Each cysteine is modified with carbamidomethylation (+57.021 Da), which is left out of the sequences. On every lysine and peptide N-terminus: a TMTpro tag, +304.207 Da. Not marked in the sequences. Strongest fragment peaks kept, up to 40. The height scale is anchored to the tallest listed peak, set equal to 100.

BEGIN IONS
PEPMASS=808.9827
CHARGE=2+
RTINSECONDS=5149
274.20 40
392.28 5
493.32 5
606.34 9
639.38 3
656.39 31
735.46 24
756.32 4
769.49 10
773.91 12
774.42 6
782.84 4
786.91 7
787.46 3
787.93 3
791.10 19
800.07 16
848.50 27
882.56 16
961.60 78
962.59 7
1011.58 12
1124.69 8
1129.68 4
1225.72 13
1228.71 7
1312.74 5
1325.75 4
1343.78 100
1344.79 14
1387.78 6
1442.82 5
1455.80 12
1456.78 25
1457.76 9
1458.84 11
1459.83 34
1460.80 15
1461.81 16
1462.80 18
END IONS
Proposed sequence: STLELLPAVDVR
Conf.: secure
Modifications: only the fixed ones; Molecular formula: C66[13C]7H126N16[15N]2O22; Theoretical neutral mass: 1615.9470 Da; Error: +2.4 ppm; Matched intensity: 68%; Backbone bonds with an ion: 10 of 11; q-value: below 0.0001; From protein: Phosphoribosyl isomerase A (priA, A0A291Q6C7); Taxon: Streptomyces formicae; Observed mass: 1615.951 Da; Residues the ladder does not order: P7-A8
Assignments: 274.20 is y2, 392.28 is b1, 493.32 is b2, 606.34 is b3, 639.38 is y6-NH3, 656.39 is y6, 735.46 is b4, 769.49 is y7, 800.07 is parent-H2O++, 848.50 is b5, 882.56 is y8, 961.60 is b6, 962.59 is b6 isotope, 1011.58 is y9, 1124.69 is y10, 1129.68 is b8, 1225.72 is y11, 1228.71 is b9, 1325.75 is b10-H2O, 1343.78 is b10, 1344.79 is b10 isotope, 1442.82 is b11

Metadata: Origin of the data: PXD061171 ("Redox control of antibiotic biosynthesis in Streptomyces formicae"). Derived from Streptomyces formicae. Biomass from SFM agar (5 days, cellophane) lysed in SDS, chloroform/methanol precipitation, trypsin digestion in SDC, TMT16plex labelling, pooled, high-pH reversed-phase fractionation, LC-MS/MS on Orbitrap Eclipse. Conditions of this sample: material: whole-cell biomass; medium: SFM agar; time: 5 days growth. The peptides result from digestion with trypsin. Fragmentation was carried out by CID, with Orbitrap Eclipse as the instrument. The fragment scans are low resolution (about ±0.5 m/z).